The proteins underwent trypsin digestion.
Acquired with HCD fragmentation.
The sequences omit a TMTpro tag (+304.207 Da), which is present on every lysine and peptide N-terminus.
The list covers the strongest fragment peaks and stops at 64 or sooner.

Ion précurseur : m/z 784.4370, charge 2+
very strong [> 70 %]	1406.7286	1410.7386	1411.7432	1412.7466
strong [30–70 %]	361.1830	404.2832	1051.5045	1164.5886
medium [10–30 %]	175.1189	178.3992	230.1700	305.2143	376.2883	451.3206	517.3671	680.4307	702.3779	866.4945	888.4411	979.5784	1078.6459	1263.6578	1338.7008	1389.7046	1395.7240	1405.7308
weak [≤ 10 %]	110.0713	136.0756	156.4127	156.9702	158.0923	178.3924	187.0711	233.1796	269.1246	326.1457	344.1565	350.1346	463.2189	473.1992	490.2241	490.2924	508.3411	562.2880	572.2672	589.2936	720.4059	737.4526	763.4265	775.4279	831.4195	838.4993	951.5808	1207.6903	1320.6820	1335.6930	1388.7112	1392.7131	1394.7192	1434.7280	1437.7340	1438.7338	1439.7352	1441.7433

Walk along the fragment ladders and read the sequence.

Precursor m/z = 784.4370, charge = 2+, neutral mass = 1566.859 Da.

y-ion ladder, read starting at the C-terminus, from H2O plus a proton (19.018):
y1 175.1189: +156.1011 = R
y ion 361.1830: +186.0641 = a gap that may be W, or A + D, or E + G (this step gives no order)
y ion 490.2241: +129.0411 = E
y ion 589.2936: +99.0695 = V
y ion 702.3779: +113.0843 = L/I
y ion 831.4195: +129.0416 = E
y ion 888.4411: +57.0216 = G
y ion 1051.5045: +163.0634 = Y
y ion 1164.5886: +113.0841 = L/I
Gap between the last y ion and the whole peptide (MH+): 403.28 = V with the terminal +304.21

b series, read from the N-terminus, starting from a proton (1.007):
b1 404.2832: +403.2759 = V with the terminal +304.21
b2 517.3671: +113.0839 = L/I
b3 680.4307: +163.0636 = Y
b4 737.4526: +57.0219 = G
b5 866.4945: +129.0419 = E
b6 979.5784: +113.0839 = L/I
b7 1078.6459: +99.0675 = V
b8 1207.6903: +129.0444 = E
How far from the last b ion to MH+ minus water? 342.17 = a gap that may be R + W (this step gives no order)

These steps get as far as VLYGELVE<186.0641>R, leaving the gaps open. L stands for leucine or isoleucine, which have the same mass.

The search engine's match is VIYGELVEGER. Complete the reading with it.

186.0641: GE, 186.064 by calculation
Total: 1566.858 Da calculated, 1566.859 Da from the precursor.

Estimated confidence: 99%
Matched peaks:
  136.0756 Imm-Y
  158.0923 y1-NH3+
  175.1189 y1+
  187.0711 internal GE
  305.2143 intact tag
  344.1565 y3-NH3+
  350.1346 internal YGE
  361.1830 y3+
  376.2883 a1+
  404.2832 b1+
  463.2189 internal IYGE
  473.1992 y4-NH3+
  490.2241 y4+
  517.3671 b2+
  572.2672 y5-NH3+
  589.2936 y5+
  680.4307 b3+
  702.3779 y6+
  737.4526 b4+
  775.4279 parent-H2O++
  831.4195 y7+
  838.4993 a5+
  866.4945 b5+
  888.4411 y8+
  951.5808 a6+
  979.5784 b6+
  1051.5045 y9+
  1078.6459 b7+
  1164.5886 y10+
  1207.6903 b8+